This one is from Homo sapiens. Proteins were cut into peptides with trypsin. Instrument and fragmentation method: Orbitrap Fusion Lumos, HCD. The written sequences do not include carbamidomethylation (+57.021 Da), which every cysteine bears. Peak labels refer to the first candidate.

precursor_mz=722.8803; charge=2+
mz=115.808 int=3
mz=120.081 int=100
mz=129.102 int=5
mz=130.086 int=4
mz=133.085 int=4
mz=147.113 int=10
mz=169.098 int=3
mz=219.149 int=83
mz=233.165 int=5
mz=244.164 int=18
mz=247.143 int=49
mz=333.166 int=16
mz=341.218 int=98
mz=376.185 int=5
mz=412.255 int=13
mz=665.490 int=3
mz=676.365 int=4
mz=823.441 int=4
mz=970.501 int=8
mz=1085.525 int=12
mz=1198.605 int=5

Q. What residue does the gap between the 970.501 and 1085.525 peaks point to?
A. With a residue mass of 115.027, aspartate (D) matches the gap of 115.024.

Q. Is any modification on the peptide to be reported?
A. Negative.

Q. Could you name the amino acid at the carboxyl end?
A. Residue: lysine (K).

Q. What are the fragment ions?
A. {"147.113": "y1 +K", "244.164": "y2 +P", "341.218": "y3 +P", "412.255": "y4 +A", "676.365": "y6 +TY", "823.441": "y7 +F", "970.501": "y8 +F", "1085.525": "y9 +D", "1198.605": "y10 +L", "247.143": "b2 +VF", "129.102": "y1-H2O", "130.086": "y1-NH3", "219.149": "a2", "169.098": "AP internal", "376.185": "FLD internal", "120.081": "imm(F)"}

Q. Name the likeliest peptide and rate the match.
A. VFLDFFTYAPPK
Confidence in the match: high

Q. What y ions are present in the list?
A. y1, y2, y3, y4, y6, y7, y8, y9 and y10.

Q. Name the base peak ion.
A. m/z 120.081 is imm(F): the immonium ion of phenylalanine.